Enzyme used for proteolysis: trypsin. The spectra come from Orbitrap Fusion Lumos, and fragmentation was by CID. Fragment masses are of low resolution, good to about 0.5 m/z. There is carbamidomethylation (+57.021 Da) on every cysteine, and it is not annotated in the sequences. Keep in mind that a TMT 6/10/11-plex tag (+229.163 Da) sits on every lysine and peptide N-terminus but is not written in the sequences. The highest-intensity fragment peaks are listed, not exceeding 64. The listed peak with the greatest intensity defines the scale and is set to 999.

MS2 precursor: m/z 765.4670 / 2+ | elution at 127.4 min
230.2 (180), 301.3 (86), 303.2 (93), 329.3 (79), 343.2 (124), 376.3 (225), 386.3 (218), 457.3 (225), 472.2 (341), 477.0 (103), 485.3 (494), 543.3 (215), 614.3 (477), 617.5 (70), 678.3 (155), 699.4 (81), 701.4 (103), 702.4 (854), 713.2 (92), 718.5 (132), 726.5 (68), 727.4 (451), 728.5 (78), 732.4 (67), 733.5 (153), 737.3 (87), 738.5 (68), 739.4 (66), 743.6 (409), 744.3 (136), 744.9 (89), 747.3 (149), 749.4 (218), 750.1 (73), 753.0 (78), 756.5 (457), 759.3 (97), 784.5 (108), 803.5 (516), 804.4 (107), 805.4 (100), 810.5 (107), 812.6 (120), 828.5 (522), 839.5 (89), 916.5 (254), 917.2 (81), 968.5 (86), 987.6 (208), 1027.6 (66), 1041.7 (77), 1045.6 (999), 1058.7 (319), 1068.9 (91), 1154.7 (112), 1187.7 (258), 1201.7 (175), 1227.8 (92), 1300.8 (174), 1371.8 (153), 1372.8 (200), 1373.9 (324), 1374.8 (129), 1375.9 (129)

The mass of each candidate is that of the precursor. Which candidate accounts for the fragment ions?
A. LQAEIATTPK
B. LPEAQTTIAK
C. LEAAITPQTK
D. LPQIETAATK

Pick C, LEAAITPQTK. Totals of matched b and y ions: 5 for A, 4 for B, 15 for C and 6 for D.

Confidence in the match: 99%
Annotated peaks: 343.2 b1, 376.3 y1, 472.2 b2, 485.3 y7-H2O++, 543.3 b3, 614.3 b4, 699.4 a5, 702.4 y4, 727.4 b5, 728.5 b5 isotope, 756.5 precursor-H2O++, 803.5 y5, 804.4 y5 isotope, 810.5 b6-H2O, 828.5 b6, 916.5 y6, 987.6 y7, 1041.7 y8-NH3, 1058.7 y8, 1154.7 b9, 1187.7 y9